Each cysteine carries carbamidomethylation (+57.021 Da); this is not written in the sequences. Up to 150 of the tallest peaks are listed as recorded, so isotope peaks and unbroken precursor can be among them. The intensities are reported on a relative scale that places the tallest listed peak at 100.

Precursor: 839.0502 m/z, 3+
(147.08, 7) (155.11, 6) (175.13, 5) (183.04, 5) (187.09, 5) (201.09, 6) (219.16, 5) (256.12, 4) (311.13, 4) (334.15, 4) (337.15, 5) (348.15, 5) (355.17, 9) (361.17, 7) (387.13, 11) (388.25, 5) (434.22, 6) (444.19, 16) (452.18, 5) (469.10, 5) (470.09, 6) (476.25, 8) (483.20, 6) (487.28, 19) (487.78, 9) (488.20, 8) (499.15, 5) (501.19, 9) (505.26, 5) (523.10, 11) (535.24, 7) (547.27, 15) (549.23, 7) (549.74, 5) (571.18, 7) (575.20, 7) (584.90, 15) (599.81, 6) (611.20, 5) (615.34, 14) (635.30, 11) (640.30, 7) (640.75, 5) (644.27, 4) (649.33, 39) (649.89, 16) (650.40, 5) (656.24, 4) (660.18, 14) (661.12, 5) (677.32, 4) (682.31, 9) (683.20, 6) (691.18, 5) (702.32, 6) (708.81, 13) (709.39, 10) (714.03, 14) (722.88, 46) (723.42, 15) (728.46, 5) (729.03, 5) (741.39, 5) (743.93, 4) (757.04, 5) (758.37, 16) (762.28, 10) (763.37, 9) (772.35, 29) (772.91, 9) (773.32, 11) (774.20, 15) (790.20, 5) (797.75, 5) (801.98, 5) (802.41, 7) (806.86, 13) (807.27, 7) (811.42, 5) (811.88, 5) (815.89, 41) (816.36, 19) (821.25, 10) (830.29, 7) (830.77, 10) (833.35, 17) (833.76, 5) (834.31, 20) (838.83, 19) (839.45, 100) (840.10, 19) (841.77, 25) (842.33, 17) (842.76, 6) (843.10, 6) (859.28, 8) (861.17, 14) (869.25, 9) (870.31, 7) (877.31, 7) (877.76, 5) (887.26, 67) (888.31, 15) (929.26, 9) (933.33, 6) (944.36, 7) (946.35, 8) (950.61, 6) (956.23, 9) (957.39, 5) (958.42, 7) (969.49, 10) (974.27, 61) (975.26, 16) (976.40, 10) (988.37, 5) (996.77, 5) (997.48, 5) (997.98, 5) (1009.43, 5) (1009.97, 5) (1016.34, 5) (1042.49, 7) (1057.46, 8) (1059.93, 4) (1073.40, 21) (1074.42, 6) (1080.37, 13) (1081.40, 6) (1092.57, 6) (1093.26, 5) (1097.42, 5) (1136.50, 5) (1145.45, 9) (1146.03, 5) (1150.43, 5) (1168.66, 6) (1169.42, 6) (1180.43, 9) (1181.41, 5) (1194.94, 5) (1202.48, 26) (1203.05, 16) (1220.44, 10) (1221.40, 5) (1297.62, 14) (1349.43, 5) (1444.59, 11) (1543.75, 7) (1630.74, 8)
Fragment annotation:
* 175.13 = y1
* 361.17 = y3
* 476.25 = y4
* 547.27 = y5
* 660.18 = y6
* 933.33 = y8
* 1180.43 = y10
* 841.77 = y15++
* 877.31 = y16++
* 187.09 = b2
* 452.18 = b5
* 523.10 = b6
* 691.18 = b8
* 762.28 = b9
* 1150.43 = b13
* 434.22 = b5-H2O
* 505.26 = b6-H2O
* 256.12 = a3
* 661.12 = y6 iso1
* 1181.41 = y10 iso1
Matches:
1) EGPPAAPAAAPGYGQSCCLIADGER (0.90)
PTMs: only the fixed ones
Molecular formula: C105H163N31O37S2
Monoisotopic mass: 2514.1268 Da
Cleavages seen: 14 of 24
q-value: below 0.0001
Source protein: Histone deacetylase complex subunit SAP30L (Sap30l, Q5SQF8)
Protein positions: 12-36
Species: Mus musculus
Precursor neutral mass: 2514.129 Da
Stretches of unproven order: E1-G2, P3-A5, P7-A8, P11-Y13, G14-Q15, S16-C17, C18-L19, G23-E24

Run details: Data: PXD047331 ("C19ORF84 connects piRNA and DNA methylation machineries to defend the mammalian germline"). Material from Mus musculus was analysed. The digesting enzyme was trypsin. Instrument: Orbitrap Fusion Lumos, HCD. The fragment scans are low resolution (about ±0.5 m/z).